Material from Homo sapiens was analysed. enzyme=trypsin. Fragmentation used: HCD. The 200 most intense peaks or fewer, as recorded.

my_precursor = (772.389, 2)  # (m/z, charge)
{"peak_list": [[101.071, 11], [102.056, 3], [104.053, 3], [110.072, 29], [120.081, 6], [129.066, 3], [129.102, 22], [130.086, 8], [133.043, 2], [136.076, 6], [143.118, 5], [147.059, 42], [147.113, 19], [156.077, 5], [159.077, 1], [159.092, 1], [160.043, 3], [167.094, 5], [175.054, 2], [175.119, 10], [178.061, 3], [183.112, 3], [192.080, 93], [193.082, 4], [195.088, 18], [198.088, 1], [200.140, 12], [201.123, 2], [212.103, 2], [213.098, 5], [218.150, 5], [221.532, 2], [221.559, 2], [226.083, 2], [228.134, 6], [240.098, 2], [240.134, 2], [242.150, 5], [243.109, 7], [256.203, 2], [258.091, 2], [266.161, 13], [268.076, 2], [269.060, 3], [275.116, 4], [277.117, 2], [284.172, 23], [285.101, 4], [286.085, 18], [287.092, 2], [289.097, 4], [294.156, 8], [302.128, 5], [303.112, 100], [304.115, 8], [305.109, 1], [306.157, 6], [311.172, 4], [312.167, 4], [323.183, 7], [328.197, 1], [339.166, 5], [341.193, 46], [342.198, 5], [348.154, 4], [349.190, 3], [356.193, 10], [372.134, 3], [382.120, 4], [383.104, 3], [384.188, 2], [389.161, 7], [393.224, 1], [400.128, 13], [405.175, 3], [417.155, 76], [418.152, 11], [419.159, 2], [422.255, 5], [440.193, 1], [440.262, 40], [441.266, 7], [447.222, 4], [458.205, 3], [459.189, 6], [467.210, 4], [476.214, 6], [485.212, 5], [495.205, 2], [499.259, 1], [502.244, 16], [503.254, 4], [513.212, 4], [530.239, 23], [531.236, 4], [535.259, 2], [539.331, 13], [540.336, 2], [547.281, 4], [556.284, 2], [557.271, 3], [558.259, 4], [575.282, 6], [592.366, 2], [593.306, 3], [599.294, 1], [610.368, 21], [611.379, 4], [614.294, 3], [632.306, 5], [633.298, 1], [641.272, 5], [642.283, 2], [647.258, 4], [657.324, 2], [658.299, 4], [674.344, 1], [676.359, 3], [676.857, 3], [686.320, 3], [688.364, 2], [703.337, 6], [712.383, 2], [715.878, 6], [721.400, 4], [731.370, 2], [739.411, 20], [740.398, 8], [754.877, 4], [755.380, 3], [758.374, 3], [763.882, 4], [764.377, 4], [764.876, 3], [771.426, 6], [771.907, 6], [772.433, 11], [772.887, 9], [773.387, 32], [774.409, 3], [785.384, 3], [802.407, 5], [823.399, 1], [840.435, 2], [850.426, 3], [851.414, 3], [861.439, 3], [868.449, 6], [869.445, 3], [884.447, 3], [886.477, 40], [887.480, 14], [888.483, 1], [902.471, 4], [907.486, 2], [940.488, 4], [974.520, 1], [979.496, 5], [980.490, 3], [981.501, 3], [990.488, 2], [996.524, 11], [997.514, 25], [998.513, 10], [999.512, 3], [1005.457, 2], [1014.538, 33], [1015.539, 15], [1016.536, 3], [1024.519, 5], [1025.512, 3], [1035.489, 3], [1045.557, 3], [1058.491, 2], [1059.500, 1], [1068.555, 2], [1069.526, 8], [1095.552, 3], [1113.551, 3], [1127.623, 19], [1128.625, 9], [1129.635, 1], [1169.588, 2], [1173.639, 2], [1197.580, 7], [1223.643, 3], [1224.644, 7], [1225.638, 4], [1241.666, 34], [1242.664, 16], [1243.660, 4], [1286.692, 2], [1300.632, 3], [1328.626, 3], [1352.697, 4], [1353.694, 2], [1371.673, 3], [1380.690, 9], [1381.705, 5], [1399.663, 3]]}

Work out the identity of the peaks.
imm Q at 101.07 | imm E at 102.06 | imm M at 104.05 | imm H at 110.07 | imm F at 120.08 | y1-18 at 129.10 | y1-17 at 130.09 | a1 at 147.06 | y1 at 147.11 | int GH-28 at 167.09 | b1 at 175.05 | int GH at 195.09 | int NI-28 at 200.14 | int NI at 228.13 | int IQ at 242.15 | int QN at 243.11 | y2-18 at 266.16 | a2 at 275.12 | int FE at 277.12 | y2 at 284.17 | b2-18 at 285.10 | b2-17 at 286.09 | int VGH at 294.16 | b2 at 303.11 | b2 M+1 at 304.12 | y3-18 at 323.18 | y3 at 341.19 | y3 M+1 at 342.20 | int FEA at 348.15 | int QNI at 356.19 | a3 at 389.16 | int VVGH at 393.22 | b3-17 at 400.13 | int QFE at 405.18 | b3 at 417.16 | y4 at 440.26 | y4 M+1 at 441.27 | int FEAV at 447.22 | int QFEA at 476.21 | y9-17^2 at 499.26 | a4 at 502.24 | b4-17 at 513.21 | b4 at 530.24 | y5 at 539.33 | y5 M+1 at 540.34 | y6 at 610.37 | b5-17 at 641.27 | b5 at 658.30 | y12-18^2 at 676.36 | y12-17^2 at 676.86 | y7-18 at 721.40 | y7 at 739.41 | p-17^2 at 763.88 | p-17^2 M+1 at 764.38 | p-17^2 M+2 at 764.88 | y8 at 886.48 | y8 M+1 at 887.48 | y8 M+2 at 888.48 | y9-18 at 996.52 | y9-17 at 997.51 | y9-17 M+1 at 998.51 | y9-17 M+2 at 999.51 | y9 at 1014.54 | y9 M+1 at 1015.54 | y9 M+2 at 1016.54 | y10 at 1127.62 | y10 M+1 at 1128.63 | y10 M+2 at 1129.64 | y11-18 at 1223.64 | y11-17 at 1224.64 | y11-17 M+1 at 1225.64 | y11 at 1241.67 | y11 M+1 at 1242.66 | y11 M+2 at 1243.66 | y12-17 at 1352.70 | y12-17 M+1 at 1353.69

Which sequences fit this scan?
[Carbamyl]-MQNIQFEAVVGHK, probability 0.99

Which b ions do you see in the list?
b1, b2, b3, b4 and b5.

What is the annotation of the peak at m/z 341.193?
The annotation at m/z 341.193 is y3, which stands for the last 3 residues (GHK), charge 1+.

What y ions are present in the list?
y1, y2, y3, y4, y5, y6, y7, y8, y9, y10 and y11.

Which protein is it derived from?
17-beta-hydroxysteroid dehydrogenase 13 (HSD17B13, Q7Z5P4), residues 284 to 296.